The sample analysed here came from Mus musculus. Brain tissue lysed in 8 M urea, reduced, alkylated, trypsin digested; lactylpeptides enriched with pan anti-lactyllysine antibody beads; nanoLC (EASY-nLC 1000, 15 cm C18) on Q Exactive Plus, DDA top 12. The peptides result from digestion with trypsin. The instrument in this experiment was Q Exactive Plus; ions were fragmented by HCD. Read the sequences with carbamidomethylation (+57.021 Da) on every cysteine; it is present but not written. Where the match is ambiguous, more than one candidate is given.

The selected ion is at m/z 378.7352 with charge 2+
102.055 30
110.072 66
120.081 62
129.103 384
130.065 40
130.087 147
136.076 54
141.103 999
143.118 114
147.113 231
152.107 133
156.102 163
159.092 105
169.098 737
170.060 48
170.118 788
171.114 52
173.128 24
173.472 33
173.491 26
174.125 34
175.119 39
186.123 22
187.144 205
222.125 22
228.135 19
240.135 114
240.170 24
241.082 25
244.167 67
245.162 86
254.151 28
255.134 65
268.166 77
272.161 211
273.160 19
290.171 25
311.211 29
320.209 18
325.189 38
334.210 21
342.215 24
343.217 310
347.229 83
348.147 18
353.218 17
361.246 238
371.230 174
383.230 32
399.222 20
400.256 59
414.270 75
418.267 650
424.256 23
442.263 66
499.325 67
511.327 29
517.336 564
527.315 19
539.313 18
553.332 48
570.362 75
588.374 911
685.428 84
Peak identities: y1-H2O = 129.103, y1-NH3 = 130.087, a2 = 141.103, internal AV-CO = 143.118, y1 = 147.113, b2 = 169.098, internal AV = 171.114, b3-H2O = 222.125, internal AVG = 228.135, b3 = 240.135, internal GK[hydroxyisobutyryl]-CO = 244.167, internal PAV = 268.166, internal GK[hydroxyisobutyryl] = 272.161, internal PAVG = 325.189, y6++ = 343.217, y2 = 361.246, internal VGK[hydroxyisobutyryl] = 371.230, y3-H2O = 400.256, y3 = 418.267, y4-H2O = 499.325, y4 = 517.336, y5 = 588.374, y6 = 685.428
Candidate sequences:
* APAVGK[hydroxyisobutyryl]K | 90%
PTMs: hydroxyisobutyrylation on K6; Elemental formula: C34H61N9O10; Calculated mass: 755.4541 Da; Intensity explained: 69%; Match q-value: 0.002; From protein: Histone H2AX (H2ax, P27661); Protein positions: 129-135; Protein's organism: Mus musculus; Stretches of unproven order: none